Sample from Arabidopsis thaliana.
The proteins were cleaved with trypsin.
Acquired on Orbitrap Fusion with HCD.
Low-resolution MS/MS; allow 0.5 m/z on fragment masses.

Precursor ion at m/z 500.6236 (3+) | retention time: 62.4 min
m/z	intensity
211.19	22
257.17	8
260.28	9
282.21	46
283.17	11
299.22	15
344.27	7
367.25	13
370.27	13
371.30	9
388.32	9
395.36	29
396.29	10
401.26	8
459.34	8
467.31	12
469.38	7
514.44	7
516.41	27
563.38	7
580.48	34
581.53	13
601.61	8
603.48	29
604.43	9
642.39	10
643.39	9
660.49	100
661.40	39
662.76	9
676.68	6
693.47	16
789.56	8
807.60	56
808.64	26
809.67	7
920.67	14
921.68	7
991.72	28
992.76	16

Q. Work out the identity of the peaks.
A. {"y2+": 260.28, "y3+": 388.32, "y4+": 459.34, "y5+": 516.41, "y6+": 603.48, "y7+": 660.49, "y8+": 807.60, "y9+": 920.67, "y10+": 991.72, "y12++": 601.61, "b3+": 299.22, "b6+": 580.48, "b7+": 693.47, "y3-H2O+": 370.27, "y8-H2O+": 789.56, "y8-H2O++": 395.36, "b3-NH3+": 282.21, "b6-NH3+": 563.38, "b6+ isotope": 581.53, "y6+ isotope": 604.43, "y7+ isotope": 661.40, "y8+ isotope": 808.64, "y9+ isotope": 921.68, "y10+ isotope": 992.76}

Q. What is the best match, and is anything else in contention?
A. GQIPIALFGSGAQIK
Certainty: 99%

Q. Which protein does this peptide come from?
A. ATP-dependent RNA helicase DEAH11, chloroplastic (At4g01020, P0CE10), residues 1042 to 1056 (other genes whose proteins hold it: 2).